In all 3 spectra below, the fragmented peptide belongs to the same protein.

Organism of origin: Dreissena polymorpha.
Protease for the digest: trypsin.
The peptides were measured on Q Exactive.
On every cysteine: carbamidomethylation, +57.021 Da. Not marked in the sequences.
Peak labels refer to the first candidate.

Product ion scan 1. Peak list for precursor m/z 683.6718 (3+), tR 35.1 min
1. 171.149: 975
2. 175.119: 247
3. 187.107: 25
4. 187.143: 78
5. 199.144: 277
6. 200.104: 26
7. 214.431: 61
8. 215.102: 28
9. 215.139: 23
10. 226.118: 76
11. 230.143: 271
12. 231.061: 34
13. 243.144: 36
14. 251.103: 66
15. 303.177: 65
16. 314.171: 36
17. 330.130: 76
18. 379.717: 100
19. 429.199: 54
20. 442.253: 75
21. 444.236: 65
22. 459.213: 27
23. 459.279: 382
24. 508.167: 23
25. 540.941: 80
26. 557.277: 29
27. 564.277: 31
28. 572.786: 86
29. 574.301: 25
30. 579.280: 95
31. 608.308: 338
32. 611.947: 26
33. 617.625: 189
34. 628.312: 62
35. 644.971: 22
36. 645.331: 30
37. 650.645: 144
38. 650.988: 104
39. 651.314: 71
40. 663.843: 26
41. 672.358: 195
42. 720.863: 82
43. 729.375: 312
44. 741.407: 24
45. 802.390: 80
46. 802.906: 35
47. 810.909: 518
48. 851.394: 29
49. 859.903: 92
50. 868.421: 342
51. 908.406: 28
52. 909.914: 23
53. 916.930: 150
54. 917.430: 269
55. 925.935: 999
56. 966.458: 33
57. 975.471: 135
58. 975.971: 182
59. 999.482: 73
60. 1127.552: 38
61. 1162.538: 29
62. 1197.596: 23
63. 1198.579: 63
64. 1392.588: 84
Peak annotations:
y_1	175.119
y_3	459.279
y_3²⁺	230.143
y_4	574.301
y_6²⁺	379.717
y_7²⁺	444.236
y_9²⁺	572.786
y_10²⁺	608.308
y_11²⁺	672.358
y_12²⁺	729.375
y_13²⁺	810.909
y_14²⁺	868.421
y_14³⁺	579.280
y_15²⁺	925.935
y_15³⁺	617.625
y_16²⁺	975.471
y_16³⁺	650.645
b_2	199.144
b_3	314.171
b_4	429.199
b_10	1162.538
b_15²⁺	859.903
y_3-NH3	442.253
y_4-NH3	557.277
y_5-NH3	628.312
y_6-NH3	741.407
y_8-NH3	999.482
y_9-NH3	1127.552
y_9-NH3²⁺	564.277
y_10-H2O	1197.596
y_10-NH3	1198.579
y_11-NH3²⁺	663.843
y_12-NH3²⁺	720.863
y_13-NH3²⁺	802.390
y_15-H2O²⁺	916.930
y_15-NH3²⁺	917.430
y_16-H2O²⁺	966.458
a_2	171.149
internal VD-CO	187.107
internal AQ	200.104
internal VD	215.102
internal DD	231.061
internal NK	243.144
internal VDD	330.130
internal DDYN	508.167
y_16²⁺+i	975.971
Candidate: VVDDYNKAQEEIADQRR
Confidence in the match: 99%

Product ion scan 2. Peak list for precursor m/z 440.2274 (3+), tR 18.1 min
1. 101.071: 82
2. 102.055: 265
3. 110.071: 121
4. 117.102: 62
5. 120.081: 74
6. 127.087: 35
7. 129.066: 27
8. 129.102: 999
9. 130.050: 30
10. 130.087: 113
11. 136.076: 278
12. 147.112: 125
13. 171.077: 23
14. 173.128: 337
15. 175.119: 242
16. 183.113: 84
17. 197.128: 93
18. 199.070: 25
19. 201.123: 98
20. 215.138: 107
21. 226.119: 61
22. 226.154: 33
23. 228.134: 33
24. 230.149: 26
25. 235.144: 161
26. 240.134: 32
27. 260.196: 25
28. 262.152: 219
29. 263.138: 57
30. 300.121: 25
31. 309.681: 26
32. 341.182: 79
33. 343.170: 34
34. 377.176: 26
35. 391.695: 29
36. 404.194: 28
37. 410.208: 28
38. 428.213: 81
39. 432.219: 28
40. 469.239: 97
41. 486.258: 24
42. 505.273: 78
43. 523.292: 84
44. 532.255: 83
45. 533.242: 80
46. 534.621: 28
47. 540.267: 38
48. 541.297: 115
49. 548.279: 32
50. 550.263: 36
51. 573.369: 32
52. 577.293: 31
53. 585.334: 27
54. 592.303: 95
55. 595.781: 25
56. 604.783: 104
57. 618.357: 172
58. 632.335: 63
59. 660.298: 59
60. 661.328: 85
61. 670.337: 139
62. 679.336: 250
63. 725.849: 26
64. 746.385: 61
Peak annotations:
y_1	147.112
y_4	550.263
y_10²⁺	595.781
b_2	226.154
b_3	341.182
b_4	428.213
b_5	541.297
b_6	670.337
y_1-H2O	129.102
y_1-NH3	130.087
y_2-CH4SO	230.149
y_3-H2O	404.194
y_4-H2O	532.255
y_4-NH3	533.242
y_5-CH4SO	585.334
imm. Q	101.071
imm. E	102.055
Candidate: KPDSIEVQQM[Oxidation]K
Confidence in the match: 99%

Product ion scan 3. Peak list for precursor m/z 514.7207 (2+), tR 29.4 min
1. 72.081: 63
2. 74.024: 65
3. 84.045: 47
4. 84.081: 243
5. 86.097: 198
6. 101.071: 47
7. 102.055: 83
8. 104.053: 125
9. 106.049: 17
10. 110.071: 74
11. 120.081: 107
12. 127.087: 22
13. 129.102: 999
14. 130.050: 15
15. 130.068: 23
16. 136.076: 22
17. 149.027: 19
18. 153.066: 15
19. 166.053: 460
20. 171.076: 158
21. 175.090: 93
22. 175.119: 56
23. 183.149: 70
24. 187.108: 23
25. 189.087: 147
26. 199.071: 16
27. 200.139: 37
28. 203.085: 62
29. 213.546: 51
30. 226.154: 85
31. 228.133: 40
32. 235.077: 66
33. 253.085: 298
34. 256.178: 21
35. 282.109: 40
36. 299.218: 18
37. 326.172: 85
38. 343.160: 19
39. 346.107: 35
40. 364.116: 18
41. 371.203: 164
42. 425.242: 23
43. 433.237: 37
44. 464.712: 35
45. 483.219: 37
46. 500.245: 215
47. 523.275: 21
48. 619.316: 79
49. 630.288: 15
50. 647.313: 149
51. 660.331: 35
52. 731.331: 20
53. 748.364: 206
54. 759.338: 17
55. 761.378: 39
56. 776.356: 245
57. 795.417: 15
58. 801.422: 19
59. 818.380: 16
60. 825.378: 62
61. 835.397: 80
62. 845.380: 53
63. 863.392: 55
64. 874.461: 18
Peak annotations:
y_1	166.053
y_2	253.085
b_2	256.178
b_3	371.203
b_4	500.245
b_5	647.313
b_6	776.356
b_7	863.392
y_2-CH4SO	189.087
y_2-H2O	235.077
y_3-H2O	364.116
b_4-NH3	483.219
b_5-NH3	630.288
b_7-H2O	845.380
a_5	619.316
a_6	748.364
a_7	835.397
imm. V	72.081
imm. E-H2O	84.045
imm. E	102.055
imm. M	104.053
imm. F	120.081
Candidate: RVDEFESM[Oxidation]
Confidence in the match: 99%

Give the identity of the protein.
FERM domain-containing protein (DPMN_055454, A0A9D4CQT9).

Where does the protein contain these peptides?
KPDSIEVQQMK (296-306), VVDDYNKAQEEIADQRR (371-387), RVDEFESM (559-566).

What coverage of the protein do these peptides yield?
36 of the 566 residues, or 6%.